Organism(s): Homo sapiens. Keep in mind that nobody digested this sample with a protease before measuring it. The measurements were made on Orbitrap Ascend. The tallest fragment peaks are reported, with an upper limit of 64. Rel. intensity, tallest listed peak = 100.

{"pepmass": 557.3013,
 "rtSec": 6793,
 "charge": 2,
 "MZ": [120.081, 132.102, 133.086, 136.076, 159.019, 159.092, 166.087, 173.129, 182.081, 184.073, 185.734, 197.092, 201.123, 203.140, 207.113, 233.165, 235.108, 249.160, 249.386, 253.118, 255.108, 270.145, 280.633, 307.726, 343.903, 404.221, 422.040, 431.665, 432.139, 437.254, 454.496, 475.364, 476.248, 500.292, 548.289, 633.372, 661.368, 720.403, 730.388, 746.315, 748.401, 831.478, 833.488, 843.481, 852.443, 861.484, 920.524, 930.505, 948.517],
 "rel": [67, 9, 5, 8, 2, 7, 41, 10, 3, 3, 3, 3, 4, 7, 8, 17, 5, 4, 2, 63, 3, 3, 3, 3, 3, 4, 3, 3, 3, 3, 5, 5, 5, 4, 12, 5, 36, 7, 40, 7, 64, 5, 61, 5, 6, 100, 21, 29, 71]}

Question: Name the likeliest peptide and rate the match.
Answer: DRYLLSLSF (confidence 0.99)

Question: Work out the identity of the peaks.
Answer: 120.081 (immonium F) | 136.076 (immonium Y) | 166.087 (y1) | 173.129 (internal-LS-CO) | 201.123 (internal-LS) | 235.108 (y2-H2O) | 253.118 (y2) | 255.108 (b2-NH3) | 548.289 (b4) | 633.372 (a5) | 661.368 (b5) | 720.403 (a6) | 730.388 (b6-H2O) | 748.401 (b6) | 833.488 (a7) | 843.481 (b7-H2O) | 861.484 (b7) | 920.524 (a8) | 930.505 (b8-H2O) | 948.517 (b8)

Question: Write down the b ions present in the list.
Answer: b4, b5, b6, b7 and b8.

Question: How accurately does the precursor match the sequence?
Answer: From the calculated m/z, 557.3006, an error of +1.3 ppm follows.

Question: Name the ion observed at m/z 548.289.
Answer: At m/z 548.289 the ion is b4, which denotes the first 4 residues (DRYL), charge 1+.

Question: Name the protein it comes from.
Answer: Suppressor of cytokine signaling 6 (SOCS6, O14544), residues 414 to 422.